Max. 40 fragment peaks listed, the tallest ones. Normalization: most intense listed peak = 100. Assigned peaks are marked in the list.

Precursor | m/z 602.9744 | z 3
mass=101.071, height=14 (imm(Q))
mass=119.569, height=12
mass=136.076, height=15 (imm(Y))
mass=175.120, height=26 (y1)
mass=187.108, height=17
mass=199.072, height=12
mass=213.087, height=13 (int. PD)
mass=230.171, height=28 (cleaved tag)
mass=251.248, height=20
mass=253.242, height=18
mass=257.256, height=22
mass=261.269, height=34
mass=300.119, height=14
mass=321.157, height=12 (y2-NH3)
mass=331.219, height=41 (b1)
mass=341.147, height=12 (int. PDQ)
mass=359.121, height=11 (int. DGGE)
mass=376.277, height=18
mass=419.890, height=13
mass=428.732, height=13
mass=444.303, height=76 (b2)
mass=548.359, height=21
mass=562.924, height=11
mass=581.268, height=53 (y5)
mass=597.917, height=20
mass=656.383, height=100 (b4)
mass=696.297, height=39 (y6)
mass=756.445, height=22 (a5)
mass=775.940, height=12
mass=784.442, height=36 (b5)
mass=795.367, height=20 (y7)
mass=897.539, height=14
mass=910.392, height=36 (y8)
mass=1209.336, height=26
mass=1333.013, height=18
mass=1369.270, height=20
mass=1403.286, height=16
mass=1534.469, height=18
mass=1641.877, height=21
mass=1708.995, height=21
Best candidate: [TMT6plex]-TLPDQLDVDGGEYR
Confidence: almost certain
Next best: -
Molecular formula: C75[13C]4H124N19[15N]O28 | Theoretical neutral mass: 1805.8998 Da | Precursor error: +0.8 ppm | Intensity explained: 57% | Bond coverage: 9 of 13 | Species: Mytilus galloprovincialis | Order taken from the database: P3-D4, G10-Y13

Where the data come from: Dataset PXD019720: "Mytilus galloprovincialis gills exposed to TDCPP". The sample originates from Mytilus galloprovincialis. Recorded for this sample: run type: fraction series; material: gills; mixed conditions: control, solvent control (acetone) and TDCPP 10 µg/L at 7 and 28 days; extract: high pH reversed-phase peptide fraction; fraction: fraction 2. Digestion: trypsin. The mass spectrometer used for acquisition was LTQ Orbitrap Elite.